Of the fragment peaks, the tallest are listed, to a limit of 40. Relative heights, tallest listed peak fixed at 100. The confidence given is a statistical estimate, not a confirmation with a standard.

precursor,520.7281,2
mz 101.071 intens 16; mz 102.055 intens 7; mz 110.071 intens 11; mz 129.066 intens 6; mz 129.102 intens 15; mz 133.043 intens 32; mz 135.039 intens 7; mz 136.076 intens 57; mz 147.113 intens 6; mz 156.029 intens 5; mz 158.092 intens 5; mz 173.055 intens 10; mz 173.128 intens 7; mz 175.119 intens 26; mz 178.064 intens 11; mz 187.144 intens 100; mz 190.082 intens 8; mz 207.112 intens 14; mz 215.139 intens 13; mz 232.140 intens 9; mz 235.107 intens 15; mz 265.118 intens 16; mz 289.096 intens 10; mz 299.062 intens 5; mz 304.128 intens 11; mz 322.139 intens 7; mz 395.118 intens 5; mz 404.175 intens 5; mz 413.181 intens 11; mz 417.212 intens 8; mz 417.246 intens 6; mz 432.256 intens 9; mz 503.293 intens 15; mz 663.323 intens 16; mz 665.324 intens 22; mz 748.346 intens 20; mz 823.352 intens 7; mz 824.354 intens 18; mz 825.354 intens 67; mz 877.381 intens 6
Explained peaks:
- 175.119: y1
- 417.246: y3
- 748.346: y6
- 877.381: y7
- 158.092: y1-17
- 265.118: a2
- 102.055: imm(E)
- 136.076: imm(Y)
Sequences that fit:
1) YEESDLER: near certain
PTMs: none; Error: -4.0 ppm; Explained intensity: 22%; Cleavages seen: 4 of 7; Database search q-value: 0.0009; Species: Homo sapiens; Precursor neutral mass: 1039.442 Da
Probable second peptide in the scan: TLC[Carbamidomethyl]C[Carbamidomethyl]ATVGR [z=2] - b2 215.139, y2 232.140, y4 432.256, y5 503.293, y6 663.323, y7 823.352

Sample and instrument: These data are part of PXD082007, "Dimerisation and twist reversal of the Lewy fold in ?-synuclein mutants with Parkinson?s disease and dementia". The sample was obtained from Homo sapiens. Sample conditions: material: brain; extract: sarkosyl-insoluble fraction; clinical group: Parkinson's disease; method: label-free LC-MS/MS, Q Exactive Plus. Enzymatic digestion was performed using trypsin. The fragmentation method was HCD.